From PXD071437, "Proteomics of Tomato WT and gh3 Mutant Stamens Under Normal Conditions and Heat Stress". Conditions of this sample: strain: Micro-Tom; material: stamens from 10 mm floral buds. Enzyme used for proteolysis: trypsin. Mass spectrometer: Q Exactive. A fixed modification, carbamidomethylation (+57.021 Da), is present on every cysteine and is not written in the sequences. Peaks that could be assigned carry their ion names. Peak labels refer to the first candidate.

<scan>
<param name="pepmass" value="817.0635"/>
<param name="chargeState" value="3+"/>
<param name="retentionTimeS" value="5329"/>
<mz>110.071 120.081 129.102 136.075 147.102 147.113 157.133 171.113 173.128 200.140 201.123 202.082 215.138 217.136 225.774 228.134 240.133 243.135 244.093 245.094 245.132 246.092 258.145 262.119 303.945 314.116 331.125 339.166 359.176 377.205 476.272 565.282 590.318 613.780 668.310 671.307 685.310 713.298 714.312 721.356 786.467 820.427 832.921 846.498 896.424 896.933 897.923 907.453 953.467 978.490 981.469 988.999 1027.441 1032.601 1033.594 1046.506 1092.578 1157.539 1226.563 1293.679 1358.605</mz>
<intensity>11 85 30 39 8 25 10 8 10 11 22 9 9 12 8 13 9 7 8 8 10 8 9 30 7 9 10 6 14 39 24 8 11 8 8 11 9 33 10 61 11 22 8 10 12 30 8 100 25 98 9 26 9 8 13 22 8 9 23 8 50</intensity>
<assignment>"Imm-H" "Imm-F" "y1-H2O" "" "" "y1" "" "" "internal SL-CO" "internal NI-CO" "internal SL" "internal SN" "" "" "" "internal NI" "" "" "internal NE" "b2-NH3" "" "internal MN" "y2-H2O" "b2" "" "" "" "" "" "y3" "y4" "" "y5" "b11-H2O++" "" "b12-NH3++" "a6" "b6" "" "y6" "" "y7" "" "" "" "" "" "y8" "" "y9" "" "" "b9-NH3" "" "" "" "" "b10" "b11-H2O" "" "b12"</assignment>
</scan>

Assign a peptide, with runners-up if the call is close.
FNEGQHPFSLSNIASVMNVTEK
Match confidence: confident
Competing matches: none in contention

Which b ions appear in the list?
b2, b6, b10 and b12.

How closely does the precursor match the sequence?
Using the theoretical m/z of 817.0654, one obtains an error of -2.3 ppm.

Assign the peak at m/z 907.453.
The ion y8 gives the peak at m/z 907.453; it corresponds to the last 8 residues (SVMNVTEK), charge 1+.

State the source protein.
Hydroxymethylglutaryl-CoA synthase (HMGS1, A0A3Q7IPS6), residues 373 to 394.